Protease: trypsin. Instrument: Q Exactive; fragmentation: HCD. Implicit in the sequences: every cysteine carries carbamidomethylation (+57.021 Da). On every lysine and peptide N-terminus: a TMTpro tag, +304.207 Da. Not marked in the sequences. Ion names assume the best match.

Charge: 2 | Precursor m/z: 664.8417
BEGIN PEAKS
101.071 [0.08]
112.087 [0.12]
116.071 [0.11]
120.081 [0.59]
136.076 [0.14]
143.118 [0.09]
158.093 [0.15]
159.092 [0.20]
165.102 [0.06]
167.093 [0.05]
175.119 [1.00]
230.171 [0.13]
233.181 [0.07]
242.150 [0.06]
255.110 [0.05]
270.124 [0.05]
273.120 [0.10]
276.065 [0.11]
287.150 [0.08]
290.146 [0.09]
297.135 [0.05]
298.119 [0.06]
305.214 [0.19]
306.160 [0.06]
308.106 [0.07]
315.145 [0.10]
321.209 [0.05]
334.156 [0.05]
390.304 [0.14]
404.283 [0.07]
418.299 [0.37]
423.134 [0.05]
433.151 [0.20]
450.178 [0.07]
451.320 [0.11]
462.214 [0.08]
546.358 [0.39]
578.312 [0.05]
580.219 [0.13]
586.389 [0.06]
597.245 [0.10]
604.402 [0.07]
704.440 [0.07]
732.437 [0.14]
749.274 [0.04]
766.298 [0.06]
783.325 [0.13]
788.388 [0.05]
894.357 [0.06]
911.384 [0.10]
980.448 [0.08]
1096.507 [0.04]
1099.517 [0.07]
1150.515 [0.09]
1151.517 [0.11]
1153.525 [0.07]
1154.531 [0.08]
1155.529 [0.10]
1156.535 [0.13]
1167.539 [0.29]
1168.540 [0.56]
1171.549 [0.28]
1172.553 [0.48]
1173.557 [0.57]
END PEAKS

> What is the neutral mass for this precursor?
The calculation (m/z − 1.00728) × 2 returns 1327.669 Da.

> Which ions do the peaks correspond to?
175.119 y1 +R, 290.146 y2 +D, 450.178 y3 +C, 597.245 y4 +F, 783.325 y5 +W, 911.384 y6 +Q, 418.299 b1 +L, 546.358 b2 +Q, 732.437 b3 +W, 158.093 y1-NH3, 273.120 y2-NH3, 433.151 y3-NH3, 580.219 y4-NH3, 766.298 y5-NH3, 894.357 y6-NH3, 390.304 a1, 704.440 a3, 276.065 int. CD, 287.150 int. QW-CO, 306.160 int. WF-CO, 308.106 int. FC, 315.145 int. QW, 334.156 int. WF, 423.134 int. FCD, 462.214 int. QWF, 101.071 Imm-Q, 112.087 Imm-R-NH3, 120.081 Imm-F, 159.092 Imm-W, 305.214 intact tag

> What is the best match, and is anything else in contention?
LQWFCDR
Estimated probability: 0.99

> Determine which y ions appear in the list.
y1, y2, y3, y4, y5 and y6.

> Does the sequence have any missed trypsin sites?
Missed cleavages: none.